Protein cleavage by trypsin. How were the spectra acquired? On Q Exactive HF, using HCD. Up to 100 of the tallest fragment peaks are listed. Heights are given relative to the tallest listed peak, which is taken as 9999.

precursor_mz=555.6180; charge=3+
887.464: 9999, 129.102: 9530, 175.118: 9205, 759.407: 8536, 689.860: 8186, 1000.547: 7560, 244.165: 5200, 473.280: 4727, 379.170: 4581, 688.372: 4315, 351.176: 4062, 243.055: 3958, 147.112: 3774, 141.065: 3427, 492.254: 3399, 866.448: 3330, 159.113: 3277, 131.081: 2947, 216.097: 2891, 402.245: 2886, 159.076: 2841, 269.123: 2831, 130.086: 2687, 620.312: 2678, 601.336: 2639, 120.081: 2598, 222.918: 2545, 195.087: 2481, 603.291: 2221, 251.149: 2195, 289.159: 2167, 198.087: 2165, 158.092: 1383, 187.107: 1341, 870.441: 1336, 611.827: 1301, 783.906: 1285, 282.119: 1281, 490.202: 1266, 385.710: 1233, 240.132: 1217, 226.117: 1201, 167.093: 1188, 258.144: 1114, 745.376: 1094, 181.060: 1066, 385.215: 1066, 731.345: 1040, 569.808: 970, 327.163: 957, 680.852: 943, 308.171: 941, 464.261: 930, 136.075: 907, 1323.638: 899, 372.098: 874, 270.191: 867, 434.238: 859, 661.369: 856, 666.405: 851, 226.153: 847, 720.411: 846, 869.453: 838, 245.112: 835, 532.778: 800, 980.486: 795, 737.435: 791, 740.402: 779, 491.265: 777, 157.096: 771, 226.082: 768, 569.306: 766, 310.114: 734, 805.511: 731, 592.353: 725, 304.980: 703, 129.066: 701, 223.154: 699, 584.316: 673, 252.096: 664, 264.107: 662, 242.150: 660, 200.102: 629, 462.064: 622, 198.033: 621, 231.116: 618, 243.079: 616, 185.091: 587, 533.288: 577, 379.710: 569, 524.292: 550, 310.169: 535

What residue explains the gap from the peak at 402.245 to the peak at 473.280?
The gap is 71.035, which matches alanine (A), residue mass 71.037.

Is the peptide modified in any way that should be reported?
The answer is no.

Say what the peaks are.
a2 = 131.081 | b2-18 = 141.065 | PS-28 internal = 157.096 | y1-17 = 158.092 | b2 = 159.076 | GH-28 internal = 167.093 | y1 = 175.118 | PS internal = 185.091 | GH internal = 195.087 | SQ-18 internal = 198.087 | QA internal = 200.102 | SQ internal = 216.097 | HL-28 internal = 223.154 | QP internal = 226.117 | LQ internal = 242.150 | HL internal = 251.149 | SGH-18 internal = 264.107 | b3-18 = 269.123 | SGH internal = 282.119 | y2 = 289.159 | GHL internal = 308.171 | PSGH internal = 379.170 | y3-17 = 385.215 | y3 = 402.245 | y4 = 473.280 | PSGHL internal = 492.254 | y10^2 = 569.306 | y10^2+i = 569.808 | y5-17 = 584.316 | y5 = 601.336 | PSGHLQ internal = 620.312 | y13-18^2 = 680.852 | y6 = 688.372 | y13^2 = 689.860 | y14-17^2 = 745.376 | y7 = 759.407 | y8-18 = 869.453 | y8-17 = 870.441 | y8 = 887.464 | y9 = 1000.547

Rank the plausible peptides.
ASQPSGHLQASQALNR
ID confidence: 99%
Other possibilities: -